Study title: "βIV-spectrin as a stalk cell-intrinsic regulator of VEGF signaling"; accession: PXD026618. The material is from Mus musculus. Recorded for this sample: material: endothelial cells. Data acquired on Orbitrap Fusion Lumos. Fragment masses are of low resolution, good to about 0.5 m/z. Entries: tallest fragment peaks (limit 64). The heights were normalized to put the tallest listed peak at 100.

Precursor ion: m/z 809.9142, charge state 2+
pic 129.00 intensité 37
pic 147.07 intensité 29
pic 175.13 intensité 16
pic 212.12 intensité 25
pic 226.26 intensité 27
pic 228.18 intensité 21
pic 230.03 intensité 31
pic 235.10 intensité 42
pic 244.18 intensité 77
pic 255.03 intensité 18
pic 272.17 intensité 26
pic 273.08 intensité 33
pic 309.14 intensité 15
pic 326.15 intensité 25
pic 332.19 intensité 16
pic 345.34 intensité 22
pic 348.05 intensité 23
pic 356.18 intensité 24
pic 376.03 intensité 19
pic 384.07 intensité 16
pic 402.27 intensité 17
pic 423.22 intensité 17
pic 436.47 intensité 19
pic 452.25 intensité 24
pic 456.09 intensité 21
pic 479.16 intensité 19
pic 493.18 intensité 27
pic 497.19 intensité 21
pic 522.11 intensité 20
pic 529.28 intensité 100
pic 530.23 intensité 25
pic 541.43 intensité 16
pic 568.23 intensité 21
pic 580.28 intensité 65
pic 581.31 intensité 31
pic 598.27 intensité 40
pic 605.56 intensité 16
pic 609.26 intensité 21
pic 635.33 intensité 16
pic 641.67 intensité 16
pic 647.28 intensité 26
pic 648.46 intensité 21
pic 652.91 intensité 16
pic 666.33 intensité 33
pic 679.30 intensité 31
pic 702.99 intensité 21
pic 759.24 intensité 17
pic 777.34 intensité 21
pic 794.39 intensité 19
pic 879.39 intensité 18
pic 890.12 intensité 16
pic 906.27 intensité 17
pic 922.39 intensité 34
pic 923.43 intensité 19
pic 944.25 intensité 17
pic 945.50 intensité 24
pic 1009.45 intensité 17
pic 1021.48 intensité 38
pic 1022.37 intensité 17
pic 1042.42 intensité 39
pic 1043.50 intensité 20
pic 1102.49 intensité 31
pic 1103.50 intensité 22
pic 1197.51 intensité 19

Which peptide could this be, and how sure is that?
[Gln->pyro-Glu]-QLTGNTVQQHPSTPK
Probability correct: 99%

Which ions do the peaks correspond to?
147.07 -> y1, 244.18 -> y2, 345.34 -> y3, 529.28 -> y5, 666.33 -> y6, 794.39 -> y7, 922.39 -> y8, 1021.48 -> y9, 647.28 -> y12++, 326.15 -> b3, 497.19 -> b5, 598.27 -> b6, 129.00 -> y1-H2O, 777.34 -> y7-NH3, 309.14 -> b3-NH3, 479.16 -> b5-H2O, 580.28 -> b6-H2O, 679.30 -> b7-H2O, 530.23 -> y5 isotope, 581.31 -> b6-H2O isotope, 923.43 -> y8 isotope, 1022.37 -> y9 isotope

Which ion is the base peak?
For m/z 529.28, the assignment is y5: the last 5 residues (PSTPK), charge 1+.